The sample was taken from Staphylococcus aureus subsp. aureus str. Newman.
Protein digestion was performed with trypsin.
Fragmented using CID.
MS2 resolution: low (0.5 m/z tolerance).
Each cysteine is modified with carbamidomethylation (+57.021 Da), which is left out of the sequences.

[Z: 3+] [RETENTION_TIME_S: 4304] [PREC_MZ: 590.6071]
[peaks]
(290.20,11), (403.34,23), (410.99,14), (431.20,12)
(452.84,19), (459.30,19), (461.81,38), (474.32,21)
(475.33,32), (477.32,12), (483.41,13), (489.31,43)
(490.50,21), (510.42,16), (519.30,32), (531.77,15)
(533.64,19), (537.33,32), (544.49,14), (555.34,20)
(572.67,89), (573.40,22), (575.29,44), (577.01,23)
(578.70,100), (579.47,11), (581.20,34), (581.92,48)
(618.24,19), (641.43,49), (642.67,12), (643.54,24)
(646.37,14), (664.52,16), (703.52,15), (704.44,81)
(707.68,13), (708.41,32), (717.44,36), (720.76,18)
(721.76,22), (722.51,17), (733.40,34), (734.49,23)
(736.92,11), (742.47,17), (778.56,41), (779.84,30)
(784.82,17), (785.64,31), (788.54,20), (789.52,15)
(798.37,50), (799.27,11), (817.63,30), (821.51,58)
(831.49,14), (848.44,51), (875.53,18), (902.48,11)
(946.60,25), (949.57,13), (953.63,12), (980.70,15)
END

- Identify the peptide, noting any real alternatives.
    AAHLEGELTDDEWQR	0.99

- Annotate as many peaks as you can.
  489.31 (y(3)); 618.24 (y(4)); 733.40 (y(5)); 848.44 (y(6)); 949.57 (y(7)); 475.33 (y(7)(2+)); 531.77 (y(8)(2+)); 290.20 (b(6)(2+)); 708.41 (b(7)); 821.51 (b(8)); 461.81 (b(9)(2+)); 519.30 (b(10)(2+)); 577.01 (b(11)(2+)); 641.43 (b(12)(2+)); 798.37 (b(14)(2+)); 452.84 (b(9)-18(2+)); 510.42 (b(10)-18(2+))

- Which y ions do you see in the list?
  y3, y4, y5, y6, y7 and y8.

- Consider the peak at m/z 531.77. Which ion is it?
  m/z 531.77 represents y(8)(2+), namely the last 8 residues (LTDDEWQR), charge 2+.

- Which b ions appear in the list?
  b6, b7, b8, b9, b10, b11, b12 and b14.